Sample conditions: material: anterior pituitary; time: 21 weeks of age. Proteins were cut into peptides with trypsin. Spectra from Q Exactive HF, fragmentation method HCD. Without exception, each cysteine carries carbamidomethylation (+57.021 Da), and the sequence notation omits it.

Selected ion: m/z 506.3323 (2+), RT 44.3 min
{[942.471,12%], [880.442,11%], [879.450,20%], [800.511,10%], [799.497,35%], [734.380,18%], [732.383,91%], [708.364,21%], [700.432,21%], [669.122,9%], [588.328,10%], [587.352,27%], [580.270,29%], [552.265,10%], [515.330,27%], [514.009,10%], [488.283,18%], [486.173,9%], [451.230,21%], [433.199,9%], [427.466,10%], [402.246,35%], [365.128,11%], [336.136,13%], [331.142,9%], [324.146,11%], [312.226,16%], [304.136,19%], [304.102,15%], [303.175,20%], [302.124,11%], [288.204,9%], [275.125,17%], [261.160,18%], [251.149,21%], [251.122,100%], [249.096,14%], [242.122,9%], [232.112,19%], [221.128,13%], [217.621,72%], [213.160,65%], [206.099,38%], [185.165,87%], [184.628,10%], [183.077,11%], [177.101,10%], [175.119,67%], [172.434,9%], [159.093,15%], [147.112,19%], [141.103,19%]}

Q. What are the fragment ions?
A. 147.112 = y1 | 488.283 = y5 | 587.352 = y6 | 700.432 = y7 | 799.497 = y8 | 213.160 = b2 | 312.226 = b3 | 185.165 = a2

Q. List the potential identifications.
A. VIVIVGNVAK (very strong)

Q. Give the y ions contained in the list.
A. y1, y5, y6, y7 and y8.

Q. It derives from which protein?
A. TBC domain-containing protein kinase-like protein (TBCK, F1MSR5), residues 875 to 884.

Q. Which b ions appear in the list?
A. b2 and b3.

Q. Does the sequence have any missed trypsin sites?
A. Zero.